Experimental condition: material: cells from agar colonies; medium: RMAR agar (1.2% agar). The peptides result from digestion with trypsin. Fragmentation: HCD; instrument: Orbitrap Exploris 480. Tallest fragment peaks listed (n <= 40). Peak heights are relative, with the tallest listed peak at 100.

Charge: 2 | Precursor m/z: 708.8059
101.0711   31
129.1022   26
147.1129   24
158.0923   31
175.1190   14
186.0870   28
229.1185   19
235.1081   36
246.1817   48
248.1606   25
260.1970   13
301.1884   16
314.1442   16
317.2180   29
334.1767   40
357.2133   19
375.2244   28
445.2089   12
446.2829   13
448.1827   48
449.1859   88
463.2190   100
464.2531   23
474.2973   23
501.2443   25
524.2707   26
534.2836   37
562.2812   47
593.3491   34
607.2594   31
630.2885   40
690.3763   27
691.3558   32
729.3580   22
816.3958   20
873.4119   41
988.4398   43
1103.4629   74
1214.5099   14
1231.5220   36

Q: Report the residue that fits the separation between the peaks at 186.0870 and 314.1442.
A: The gap comes to 128.0572. The residue that fits is glutamine (Q), residue mass 128.0586.

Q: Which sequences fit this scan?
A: NAQDDGSVEYYR 99%

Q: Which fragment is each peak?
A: y_1 (175.1190) | y_3 (501.2443) | y_4 (630.2885) | y_5 (729.3580) | y_6 (816.3958) | y_7 (873.4119) | y_8 (988.4398) | y_9 (1103.4629) | y_10 (1231.5220) | b_2 (186.0870) | b_3 (314.1442) | y_10-NH3 (1214.5099) | y_10-H2O 2+ (607.2594) | a_2 (158.0923) | imm Q (101.0711)

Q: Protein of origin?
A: histidine kinase (Celly_2692, F0RAE6, Cellulophaga lytica), residues 101 to 112.

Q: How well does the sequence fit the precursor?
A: m/z (calc) = 708.8049; error = +1.3 ppm.

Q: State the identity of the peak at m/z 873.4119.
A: m/z 873.4119 = y_7; the last 7 residues (GSVEYYR), charge 1+.